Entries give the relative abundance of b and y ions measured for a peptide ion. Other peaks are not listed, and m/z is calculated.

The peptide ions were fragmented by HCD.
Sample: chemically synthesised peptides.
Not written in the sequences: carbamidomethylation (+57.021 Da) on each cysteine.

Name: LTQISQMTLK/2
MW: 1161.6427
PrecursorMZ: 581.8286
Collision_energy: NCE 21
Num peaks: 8
147.1128 56 y1
215.1390 57 b2
343.1976 36 b3
474.7628 22 y8²⁺
525.2866 49 y9²⁺
707.3756 100 y6
820.4597 43 y7
948.5182 50 y8

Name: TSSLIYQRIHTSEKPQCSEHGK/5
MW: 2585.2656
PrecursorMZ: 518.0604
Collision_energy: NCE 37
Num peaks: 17
147.1128 51 y1
189.0870 38 b2
204.1343 73 y2
341.1932 42 y3
470.2358 12 y4
471.7085 46 y8²⁺
557.2678 26 y5
641.3148 35 y16³⁺
643.7933 14 y11²⁺
694.3171 27 y12²⁺
695.6692 49 y17³⁺
717.2985 22 y6
733.3639 35 y18³⁺
845.3571 16 y7
942.4098 100 y8
1015.5098 15 b17²⁺
1387.6271 11 y12

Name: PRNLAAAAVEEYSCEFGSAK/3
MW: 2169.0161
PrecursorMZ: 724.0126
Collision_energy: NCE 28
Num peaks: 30
147.1128 9 y1
218.1499 8 y2
305.1819 8 y3
312.1848 9 b6²⁺
347.7034 37 b7²⁺
362.2034 19 y4
383.2219 48 b8²⁺
399.6762 2 y7²⁺
432.7561 12 b9²⁺
443.1922 2 y8²⁺
497.2774 16 b10²⁺
509.2718 18 y5
524.7239 8 y9²⁺
552.3253 8 b5
561.7988 20 b11²⁺
623.3624 15 b6
638.3144 17 y6
643.3304 7 b12²⁺
653.7664 2 y11²⁺
694.3995 39 b7
765.4366 100 b8
798.3451 29 y7
864.5050 40 b9
885.3771 70 y8
993.5476 18 b10
1048.4404 50 y9
1122.5902 23 b11
1177.4830 31 y10
1306.5256 27 y11
1405.5940 2 y12

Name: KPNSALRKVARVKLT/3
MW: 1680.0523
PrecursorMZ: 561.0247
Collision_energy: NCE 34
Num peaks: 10
120.0655 10 y1
226.1550 2 b2
384.2298 1 b7²⁺
627.9221 2 y11²⁺
660.9148 2 b12²⁺
671.4380 5 y12²⁺
728.4595 17 y13²⁺
776.9859 100 y14²⁺
786.5196 1 y7
914.6146 1 y8